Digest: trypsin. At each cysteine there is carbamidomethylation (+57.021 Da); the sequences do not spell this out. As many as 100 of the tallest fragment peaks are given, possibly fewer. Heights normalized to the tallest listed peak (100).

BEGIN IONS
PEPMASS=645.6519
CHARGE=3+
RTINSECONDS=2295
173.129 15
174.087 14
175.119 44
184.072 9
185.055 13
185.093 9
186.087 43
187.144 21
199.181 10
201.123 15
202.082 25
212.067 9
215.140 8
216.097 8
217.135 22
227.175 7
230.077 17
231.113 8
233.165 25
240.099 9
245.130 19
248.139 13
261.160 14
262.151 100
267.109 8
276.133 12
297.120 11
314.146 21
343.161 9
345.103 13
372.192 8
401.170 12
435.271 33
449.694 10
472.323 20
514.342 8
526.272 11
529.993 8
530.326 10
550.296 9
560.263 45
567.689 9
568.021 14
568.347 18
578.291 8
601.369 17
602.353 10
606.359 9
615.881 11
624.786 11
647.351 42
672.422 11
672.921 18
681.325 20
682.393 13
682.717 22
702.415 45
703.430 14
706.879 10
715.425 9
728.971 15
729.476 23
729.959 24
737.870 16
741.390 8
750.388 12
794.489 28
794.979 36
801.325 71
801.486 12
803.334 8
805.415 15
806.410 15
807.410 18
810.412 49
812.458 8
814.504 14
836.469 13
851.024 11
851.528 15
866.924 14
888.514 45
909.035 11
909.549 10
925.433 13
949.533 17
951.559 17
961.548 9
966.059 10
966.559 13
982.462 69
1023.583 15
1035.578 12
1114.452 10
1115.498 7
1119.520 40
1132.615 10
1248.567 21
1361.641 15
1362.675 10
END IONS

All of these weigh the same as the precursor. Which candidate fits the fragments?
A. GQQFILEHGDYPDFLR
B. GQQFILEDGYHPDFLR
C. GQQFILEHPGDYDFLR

The answer is GQQFILEHGDYPDFLR, option A.

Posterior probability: 99%
Ions assigned:
175.119: y1
435.271: y3
550.296: y4
647.351: y5
810.412: y6
925.433: y7
982.462: y8
1119.520: y9
560.263: y9^2
1248.567: y10
624.786: y10^2
1361.641: y11
681.325: y11^2
737.870: y12^2
186.087: b2
314.146: b3
866.924: y14-NH3^2
297.120: b3-NH3